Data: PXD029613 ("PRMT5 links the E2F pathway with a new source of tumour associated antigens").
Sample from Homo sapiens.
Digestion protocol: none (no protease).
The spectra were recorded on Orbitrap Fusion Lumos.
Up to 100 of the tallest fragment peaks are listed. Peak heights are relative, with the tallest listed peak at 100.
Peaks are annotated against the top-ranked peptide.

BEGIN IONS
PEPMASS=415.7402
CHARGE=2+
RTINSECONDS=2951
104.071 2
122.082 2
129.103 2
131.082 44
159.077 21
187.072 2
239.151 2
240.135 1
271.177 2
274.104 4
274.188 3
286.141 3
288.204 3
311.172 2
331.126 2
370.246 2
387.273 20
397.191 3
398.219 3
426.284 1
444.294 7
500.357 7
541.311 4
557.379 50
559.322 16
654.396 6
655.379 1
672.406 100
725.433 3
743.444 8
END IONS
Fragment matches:
mz,ion
288.204,y2
387.273,y3
500.357,y4
557.379,y5
672.406,y6
743.444,y7
159.077,b2
274.104,b3
331.126,b4
271.177,y2-NH3
370.246,y3-NH3
654.396,y6-H2O
655.379,y6-NH3
725.433,y7-H2O
131.082,a2
187.072,int(AD)
286.141,int(DGI)
426.284,int(GIVR)
Sequences that fit:
1) SADGIVRI (0.99)
Modified residues: none
Precursor error: +0.1 ppm
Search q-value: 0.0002
From protein: Nucleoporin SEH1 (SEH1L, Q96EE3)
Organism: Homo sapiens
Observed mass: 829.466 Da
Order not fixed by the main ion series: R7-I8